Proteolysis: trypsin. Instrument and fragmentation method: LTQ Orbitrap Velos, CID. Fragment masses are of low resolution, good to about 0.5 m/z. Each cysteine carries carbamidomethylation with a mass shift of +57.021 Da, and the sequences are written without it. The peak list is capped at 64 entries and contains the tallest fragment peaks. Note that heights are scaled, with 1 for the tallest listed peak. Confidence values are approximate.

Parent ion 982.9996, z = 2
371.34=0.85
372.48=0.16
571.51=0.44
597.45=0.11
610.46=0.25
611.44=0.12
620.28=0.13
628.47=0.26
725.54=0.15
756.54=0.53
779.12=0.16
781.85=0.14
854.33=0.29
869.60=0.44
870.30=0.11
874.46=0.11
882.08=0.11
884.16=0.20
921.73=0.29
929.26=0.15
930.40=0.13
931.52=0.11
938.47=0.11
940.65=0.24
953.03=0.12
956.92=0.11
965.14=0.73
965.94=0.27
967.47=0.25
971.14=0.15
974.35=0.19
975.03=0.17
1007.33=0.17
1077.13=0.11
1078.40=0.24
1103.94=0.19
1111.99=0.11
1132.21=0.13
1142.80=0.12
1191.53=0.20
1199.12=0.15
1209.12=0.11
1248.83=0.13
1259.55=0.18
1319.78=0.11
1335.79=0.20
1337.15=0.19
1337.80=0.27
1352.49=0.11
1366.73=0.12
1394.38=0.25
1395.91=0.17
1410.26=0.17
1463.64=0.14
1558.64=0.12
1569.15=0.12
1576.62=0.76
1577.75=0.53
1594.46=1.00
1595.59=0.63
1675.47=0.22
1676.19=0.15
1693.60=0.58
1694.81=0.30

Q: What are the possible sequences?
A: DSLETTAGSYALQGSIVPR (0.99)

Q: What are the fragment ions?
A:
371.34  y3
372.48  y3+i
571.51  y5
610.46  y6-H2O
628.47  y6
756.54  y7
869.60  y8
882.08  y17(2+)
940.65  y9
974.35  prec-H2O(2+)
1319.78  b13-H2O
1337.80  b13
1366.73  a14

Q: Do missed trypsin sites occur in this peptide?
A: It has none.

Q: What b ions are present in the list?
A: b13.

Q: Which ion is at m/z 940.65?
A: The identity of the m/z 940.65 peak is y9: the last 9 residues (ALQGSIVPR), charge 1+.